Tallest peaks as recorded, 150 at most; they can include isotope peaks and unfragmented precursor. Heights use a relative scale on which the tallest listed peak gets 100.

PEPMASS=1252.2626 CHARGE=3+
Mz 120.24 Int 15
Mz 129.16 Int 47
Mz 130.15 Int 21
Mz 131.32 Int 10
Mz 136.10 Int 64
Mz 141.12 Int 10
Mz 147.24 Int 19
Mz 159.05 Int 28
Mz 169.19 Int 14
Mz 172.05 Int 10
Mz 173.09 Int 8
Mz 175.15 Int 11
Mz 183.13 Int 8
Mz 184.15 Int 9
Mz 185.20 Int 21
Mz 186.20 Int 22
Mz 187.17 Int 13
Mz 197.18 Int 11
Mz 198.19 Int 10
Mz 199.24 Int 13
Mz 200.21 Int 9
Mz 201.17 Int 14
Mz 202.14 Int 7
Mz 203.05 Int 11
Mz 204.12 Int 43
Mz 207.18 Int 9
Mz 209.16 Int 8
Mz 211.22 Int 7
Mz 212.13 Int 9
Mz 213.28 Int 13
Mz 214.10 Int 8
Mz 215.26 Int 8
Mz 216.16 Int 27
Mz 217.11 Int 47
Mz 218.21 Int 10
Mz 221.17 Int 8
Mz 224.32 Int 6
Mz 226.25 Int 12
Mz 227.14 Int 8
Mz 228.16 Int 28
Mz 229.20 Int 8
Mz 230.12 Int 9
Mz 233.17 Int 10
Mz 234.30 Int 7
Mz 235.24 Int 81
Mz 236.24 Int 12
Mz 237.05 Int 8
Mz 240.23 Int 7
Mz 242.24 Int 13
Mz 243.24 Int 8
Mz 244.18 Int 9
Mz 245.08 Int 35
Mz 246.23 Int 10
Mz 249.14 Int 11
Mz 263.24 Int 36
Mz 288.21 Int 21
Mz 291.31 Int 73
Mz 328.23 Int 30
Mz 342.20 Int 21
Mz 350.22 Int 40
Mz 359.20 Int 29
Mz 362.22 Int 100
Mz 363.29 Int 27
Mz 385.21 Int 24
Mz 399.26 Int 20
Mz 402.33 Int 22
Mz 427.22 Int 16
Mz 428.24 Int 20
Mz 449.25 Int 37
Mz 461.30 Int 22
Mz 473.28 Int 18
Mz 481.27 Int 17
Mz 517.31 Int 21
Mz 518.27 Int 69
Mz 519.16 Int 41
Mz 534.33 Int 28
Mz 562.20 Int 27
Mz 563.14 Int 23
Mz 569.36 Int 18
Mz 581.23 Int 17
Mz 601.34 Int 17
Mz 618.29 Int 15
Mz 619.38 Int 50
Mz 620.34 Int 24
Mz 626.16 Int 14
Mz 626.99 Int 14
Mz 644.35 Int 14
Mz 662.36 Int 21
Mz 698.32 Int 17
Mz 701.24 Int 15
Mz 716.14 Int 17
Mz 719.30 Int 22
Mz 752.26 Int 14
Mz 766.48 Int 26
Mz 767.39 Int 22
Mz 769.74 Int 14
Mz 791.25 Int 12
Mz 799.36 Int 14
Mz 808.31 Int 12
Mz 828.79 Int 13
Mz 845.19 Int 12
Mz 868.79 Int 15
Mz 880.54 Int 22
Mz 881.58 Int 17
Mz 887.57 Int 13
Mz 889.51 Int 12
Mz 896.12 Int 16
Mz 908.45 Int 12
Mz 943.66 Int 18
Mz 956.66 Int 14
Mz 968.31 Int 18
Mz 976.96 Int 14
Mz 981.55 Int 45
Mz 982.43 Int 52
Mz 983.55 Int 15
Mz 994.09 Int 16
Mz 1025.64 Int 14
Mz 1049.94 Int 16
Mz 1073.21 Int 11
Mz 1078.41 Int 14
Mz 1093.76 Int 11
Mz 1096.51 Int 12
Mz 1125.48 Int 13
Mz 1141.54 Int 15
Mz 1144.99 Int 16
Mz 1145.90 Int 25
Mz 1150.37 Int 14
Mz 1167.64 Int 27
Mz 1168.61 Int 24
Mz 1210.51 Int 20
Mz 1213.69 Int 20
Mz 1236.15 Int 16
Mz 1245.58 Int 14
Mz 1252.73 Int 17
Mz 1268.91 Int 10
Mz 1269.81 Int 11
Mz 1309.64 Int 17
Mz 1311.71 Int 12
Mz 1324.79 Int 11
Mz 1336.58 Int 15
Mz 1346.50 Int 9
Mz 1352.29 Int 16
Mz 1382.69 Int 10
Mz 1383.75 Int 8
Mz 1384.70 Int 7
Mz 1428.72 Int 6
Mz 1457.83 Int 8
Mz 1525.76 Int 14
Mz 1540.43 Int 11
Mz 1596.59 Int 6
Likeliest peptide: VYADIVINHNSGGQSEANPFTGTNTWTNFTGVASGK (prob. 99%)
Molecular formula: C164H244N46O56 | Monoisotopic mass: 3753.7659 Da | Explained intensity: 36% | Observed mass: 3753.766 Da | Stretches of unproven order: V1-Y2, A3-D4, I5-H9, N10-N18, P19-T23, N24-T25
Annotated peaks:
ion	m/z
immonium F	120.24
y1-H2O	129.16
immonium Y	136.10
y1	147.24
immonium W	159.05
y2-H2O	186.20
y2	204.12
a2	235.24
b2-H2O	245.08
b2	263.24
y3	291.31
y4	362.22
y4 isotope	363.29
b4	449.25
y5	461.30
y6	518.27
a5	534.33
y7-H2O	601.34
y7	619.38
y7 isotope	620.34
y8	766.48
y9	880.54
y18++	943.66
y10	981.55
b9	1025.64
y11	1167.64
y11 isotope	1168.61
y13	1382.69
y13 isotope	1383.75

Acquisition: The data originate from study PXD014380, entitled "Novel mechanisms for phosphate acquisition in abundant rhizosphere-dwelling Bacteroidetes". The sample was prepared from Flavobacterium sp. 316. The study asks how rhizosphere Flavobacterium acquire phosphorus. The model strain Flavobacterium johnsoniae DSM2064 was grown in triplicate cultures in minimal medium with replete or deplete phosphate, and proteins were analysed by label-free shotgun proteomics. Experimental condition: strain: DSM2064 (UW101); treatment: phosphate replete; dose: 1.4 mM KH2PO4; medium: Minimal A medium with glucose. Cleavage enzyme: trypsin. Which instrument? Orbitrap Fusion ETD. The fragment scans are low resolution (about ±0.5 m/z).